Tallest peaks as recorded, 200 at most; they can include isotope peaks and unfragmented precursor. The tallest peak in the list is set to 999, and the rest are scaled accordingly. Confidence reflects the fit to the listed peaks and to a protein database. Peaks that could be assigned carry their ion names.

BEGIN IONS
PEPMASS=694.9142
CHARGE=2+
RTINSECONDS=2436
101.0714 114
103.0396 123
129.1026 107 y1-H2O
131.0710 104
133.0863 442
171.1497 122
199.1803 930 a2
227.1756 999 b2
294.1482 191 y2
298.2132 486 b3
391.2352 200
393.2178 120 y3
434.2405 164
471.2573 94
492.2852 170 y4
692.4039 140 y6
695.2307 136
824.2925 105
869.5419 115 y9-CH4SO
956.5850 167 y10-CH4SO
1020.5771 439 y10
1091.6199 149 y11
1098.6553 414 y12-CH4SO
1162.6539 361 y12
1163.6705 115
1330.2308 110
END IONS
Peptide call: ILAASGALSLVVM[Oxidation]K
Assignment confidence: high, 99%
Competing matches: none
Molecular formula: C62H113N15O18S | Calculated monoisotopic mass: 1387.8109 Da | Precursor error: +2.1 ppm | Protein match: UDP-glucose:glycoprotein glucosyltransferase 1 (Uggt1, Q6P5E4) | Location: 334-347 | Organism: Mus musculus | Order taken from the database: S5-L8, S9-L10, M13-K14

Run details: Organism(s): Mus musculus. Biotinylated probe pulldowns from NIH3T3 cell lysates; on-bead reduction, alkylation and trypsin digestion; C18 stage-tip desalting; TMT6/TMT10 labelling or label-free; Orbitrap Eclipse with real-time search and Q Exactive HF. The sample: strain: NIH3T3; material: cell lysate; extract: biotinylated 20(S)-hydroxycholesterol probe pulldown. Proteins were cut into peptides with trypsin. Precursor fragmentation: HCD.